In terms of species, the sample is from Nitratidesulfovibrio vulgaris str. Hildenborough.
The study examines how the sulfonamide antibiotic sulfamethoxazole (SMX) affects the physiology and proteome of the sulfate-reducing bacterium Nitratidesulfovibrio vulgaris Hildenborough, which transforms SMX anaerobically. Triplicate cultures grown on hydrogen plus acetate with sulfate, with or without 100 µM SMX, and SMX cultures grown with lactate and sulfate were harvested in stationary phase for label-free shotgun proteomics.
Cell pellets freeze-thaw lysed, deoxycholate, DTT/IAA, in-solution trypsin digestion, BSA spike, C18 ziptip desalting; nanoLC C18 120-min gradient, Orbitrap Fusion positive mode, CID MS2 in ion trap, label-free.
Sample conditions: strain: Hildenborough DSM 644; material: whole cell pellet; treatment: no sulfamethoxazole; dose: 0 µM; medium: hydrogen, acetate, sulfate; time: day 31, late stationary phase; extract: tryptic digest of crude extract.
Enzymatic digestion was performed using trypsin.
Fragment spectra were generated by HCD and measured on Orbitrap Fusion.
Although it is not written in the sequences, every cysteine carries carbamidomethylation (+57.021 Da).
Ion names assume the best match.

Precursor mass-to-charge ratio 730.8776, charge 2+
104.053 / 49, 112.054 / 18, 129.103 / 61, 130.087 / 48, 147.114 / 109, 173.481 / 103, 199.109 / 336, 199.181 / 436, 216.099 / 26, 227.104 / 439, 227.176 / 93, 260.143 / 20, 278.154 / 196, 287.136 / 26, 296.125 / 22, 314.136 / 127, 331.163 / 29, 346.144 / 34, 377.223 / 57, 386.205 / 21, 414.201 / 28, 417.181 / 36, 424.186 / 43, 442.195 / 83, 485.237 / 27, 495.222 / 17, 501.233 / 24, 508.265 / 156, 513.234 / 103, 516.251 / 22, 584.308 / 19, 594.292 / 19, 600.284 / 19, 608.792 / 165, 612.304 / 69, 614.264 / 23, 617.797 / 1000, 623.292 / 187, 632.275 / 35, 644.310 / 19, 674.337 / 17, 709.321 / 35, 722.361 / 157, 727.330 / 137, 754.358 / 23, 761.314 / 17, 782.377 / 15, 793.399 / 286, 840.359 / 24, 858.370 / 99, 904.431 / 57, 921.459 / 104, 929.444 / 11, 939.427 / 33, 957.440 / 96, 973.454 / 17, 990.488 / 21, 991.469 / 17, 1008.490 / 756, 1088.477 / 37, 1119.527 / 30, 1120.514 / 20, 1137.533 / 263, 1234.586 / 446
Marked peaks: 147.114 is y1 +K, 278.154 is y2 +M, 377.223 is y3 +V, 508.265 is y4 +M, 623.292 is y5 +D, 722.361 is y6 +V, 793.399 is y7 +A, 921.459 is y8 +Q, 1008.490 is y9 +S, 1137.533 is y10 +E, 1234.586 is y11 +P, 617.797 is y11^2+, 674.337 is y12^2+ +I, 227.176 is b2 +LI, 129.103 is y1-18, 130.087 is y1-17, 260.143 is y2-18, 904.431 is y8-17, 990.488 is y9-18, 991.469 is y9-17, 1119.527 is y10-18, 1120.514 is y10-17, 608.792 is y11-18^2+, 199.181 is a2, 199.109 is int(PE-28), 216.099 is int(SQ), 227.104 is int(PE), 287.136 is int(SQA), 296.125 is int(PES-18), 314.136 is int(PES), 346.144 is int(VDM), 386.205 is int(SQAV), 414.201 is int(QAVD), 417.181 is int(AVDM), 442.195 is int(PESQ), 513.234 is int(PESQA), 612.304 is int(PESQAV), 104.053 is immonium M
ID: LIPESQAVDMVMK - confident, 99%
Chemical formula: C63H109N15O20S2 | Theoretical neutral mass: 1459.7415 Da | Mass error: -0.6 ppm | Cleavages seen: 12 of 12 | Taxon: Nitratidesulfovibrio vulgaris | Order taken from the database: none